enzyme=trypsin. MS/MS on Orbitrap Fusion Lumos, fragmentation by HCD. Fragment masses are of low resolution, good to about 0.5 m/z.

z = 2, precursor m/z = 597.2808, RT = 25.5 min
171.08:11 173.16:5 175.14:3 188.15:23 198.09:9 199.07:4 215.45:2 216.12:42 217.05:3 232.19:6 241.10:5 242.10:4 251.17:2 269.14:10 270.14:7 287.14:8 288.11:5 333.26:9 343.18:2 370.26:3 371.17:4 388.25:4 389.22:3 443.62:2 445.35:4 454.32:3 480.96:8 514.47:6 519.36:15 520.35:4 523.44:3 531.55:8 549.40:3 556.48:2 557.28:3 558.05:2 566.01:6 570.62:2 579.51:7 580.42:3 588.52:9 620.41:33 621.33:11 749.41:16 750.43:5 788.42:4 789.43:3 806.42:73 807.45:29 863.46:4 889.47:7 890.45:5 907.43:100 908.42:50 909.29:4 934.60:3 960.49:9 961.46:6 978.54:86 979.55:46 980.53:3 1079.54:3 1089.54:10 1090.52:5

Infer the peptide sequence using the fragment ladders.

Converting the precursor at m/z 597.2808 (2+) to neutral mass gives 1192.547 Da.

The y ladder begins at 19.018 (water plus a proton) and is read from the C-terminus:
y1 175.14: +156.12 = R
y2 232.19: +57.05 = G
y3 333.26: +101.07 = T
y4 519.36: +186.10 = W
y5 620.41: +101.05 = T
y6 749.41: +129.00 = E
y7 806.42: +57.01 = G
y8 907.43: +101.01 = T
y9 978.54: +71.11 = A
y10 1079.54: +101.00 = T
MH+ minus the last y ion: 114.01 = N

b-ion series, N-terminus onward, starting at 1.007 (a proton):
b2 216.12: +215.11 = a gap that fits K/Q + S, or N + T (order open)
b3 287.14: +71.02 = A
b4 388.25: +101.11 = T

Record: peptide NTATGETWTGR, matched; mass 1192.547 Da, calculated.

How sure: 0.99
Marked peaks: 175.14 (y1), 188.15 (a2), 198.09 (b2-H2O), 216.12 (b2), 232.19 (y2), 269.14 (b3-H2O), 287.14 (b3), 333.26 (y3), 370.26 (b4-H2O), 371.17 (b4-NH3), 388.25 (b4), 454.32 (y8++), 480.96 (y9-H2O++), 519.36 (y4), 520.35 (y4 isotope), 557.28 (b6-NH3), 588.52 (prec-H2O++), 620.41 (y5), 621.33 (y5 isotope), 749.41 (y6), 750.43 (y6 isotope), 788.42 (y7-H2O), 806.42 (y7), 807.45 (y7 isotope), 889.47 (y8-H2O), 907.43 (y8), 908.42 (y8 isotope), 960.49 (y9-H2O), 978.54 (y9), 979.55 (y9 isotope), 1079.54 (y10)